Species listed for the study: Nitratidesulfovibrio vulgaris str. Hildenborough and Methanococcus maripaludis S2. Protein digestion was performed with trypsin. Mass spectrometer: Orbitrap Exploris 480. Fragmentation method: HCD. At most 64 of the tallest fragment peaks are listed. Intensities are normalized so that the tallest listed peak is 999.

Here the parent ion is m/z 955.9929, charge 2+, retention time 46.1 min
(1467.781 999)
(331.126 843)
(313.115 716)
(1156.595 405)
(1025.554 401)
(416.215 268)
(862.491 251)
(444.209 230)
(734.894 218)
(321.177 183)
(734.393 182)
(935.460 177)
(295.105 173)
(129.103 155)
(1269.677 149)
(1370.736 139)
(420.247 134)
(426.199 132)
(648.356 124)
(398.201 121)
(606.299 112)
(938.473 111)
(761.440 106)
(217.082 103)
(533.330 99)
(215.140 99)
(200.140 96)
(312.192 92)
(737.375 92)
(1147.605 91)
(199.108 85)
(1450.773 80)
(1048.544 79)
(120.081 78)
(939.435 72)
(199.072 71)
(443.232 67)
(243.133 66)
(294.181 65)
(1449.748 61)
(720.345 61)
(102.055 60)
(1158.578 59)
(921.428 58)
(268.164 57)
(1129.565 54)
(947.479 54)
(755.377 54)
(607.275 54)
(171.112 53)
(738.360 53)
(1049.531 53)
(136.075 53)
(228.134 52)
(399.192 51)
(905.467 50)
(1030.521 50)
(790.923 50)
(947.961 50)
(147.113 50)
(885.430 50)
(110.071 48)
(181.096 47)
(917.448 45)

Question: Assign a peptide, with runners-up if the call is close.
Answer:
1. ESNLPTLMYTLDIVSSK | confident, 99%

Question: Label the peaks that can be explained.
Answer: 147.113 y(1) | 321.177 y(3) | 420.247 y(4) | 533.330 y(5) | 648.356 y(6) | 761.440 y(7) | 862.491 y(8) | 1025.554 y(9) | 1156.595 y(10) | 1269.677 y(11) | 1370.736 y(12) | 1467.781 y(13) | 734.393 y(13)^2+ | 217.082 b(2) | 331.126 b(3) | 444.209 b(4) | 129.103 y(1)-18 | 199.072 b(2)-18 | 313.115 b(3)-18 | 426.199 b(4)-18 | 102.055 a(1) | 416.215 a(4) | 947.479 prec-17^2+ | 171.112 int. PT-28 | 181.096 int. PT-18 | 199.108 int. PT | 200.140 int. NL-28 | 215.140 int. TL | 228.134 int. NL | 294.181 int. LPT-18 | 312.192 int. LPT | 443.232 int. PTLM | 606.299 int. PTLMY | 136.075 Imm-Y | 734.894 y(13)^2+ 13C

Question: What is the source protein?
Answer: Conserved hypothetical archaeal protein (MMP1223, Q6LXX3, Methanococcus maripaludis), residues 370 to 386.

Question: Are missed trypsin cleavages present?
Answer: No.

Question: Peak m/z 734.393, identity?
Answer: The signal at m/z 734.393 corresponds to y(13)^2+, namely the last 13 residues (PTLMYTLDIVSSK), charge 2+.

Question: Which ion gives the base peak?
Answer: m/z 1467.781 is assigned as y(13), that is, the last 13 residues (PTLMYTLDIVSSK), charge 1+.